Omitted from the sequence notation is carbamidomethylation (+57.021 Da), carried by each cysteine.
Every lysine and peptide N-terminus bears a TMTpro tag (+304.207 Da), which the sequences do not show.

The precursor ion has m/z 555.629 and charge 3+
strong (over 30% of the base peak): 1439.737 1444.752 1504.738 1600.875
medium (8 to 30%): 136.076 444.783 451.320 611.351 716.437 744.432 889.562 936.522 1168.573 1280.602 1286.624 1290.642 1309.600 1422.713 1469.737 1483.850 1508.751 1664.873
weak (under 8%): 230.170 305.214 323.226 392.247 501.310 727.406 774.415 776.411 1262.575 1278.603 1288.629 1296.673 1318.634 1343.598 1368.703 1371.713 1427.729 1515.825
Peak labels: parent = 1664.87; y2 = 611.35; b4 = 744.43; y1 = 451.32; a4 = 716.44; Y immonium = 136.08; b2-NH3 = 501.31; b4-NH3 = 727.41; intact tag = 305.21; y3 = 774.42
Ranking:
  RGPEM[Oxidation]YCK: 90%
Molecular formula: C59[13C]14H119N15[15N]4O20S2
Calculated monoisotopic mass: 1663.8671 Da
Bonds covered: 4 of 7
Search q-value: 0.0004
Protein match: Laminin subunit alpha-2-like (LOC103050826, A0A9F2WJU0)
Position in protein: 49-56
Protein's organism: Python bivittatus

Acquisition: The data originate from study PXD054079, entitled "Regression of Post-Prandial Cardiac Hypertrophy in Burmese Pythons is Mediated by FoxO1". Source organism: Python bivittatus. Conditions of this sample: material: heart ventricle tissue; mixed: pooled feeding timepoints (TMT multiplex). The protein sample was treated with trypsin for digestion. For these measurements the instrument was Q Exactive HF-X. The peak lists were processed by MaxQuant, which moves fragments of known charge to their 1+ m/z.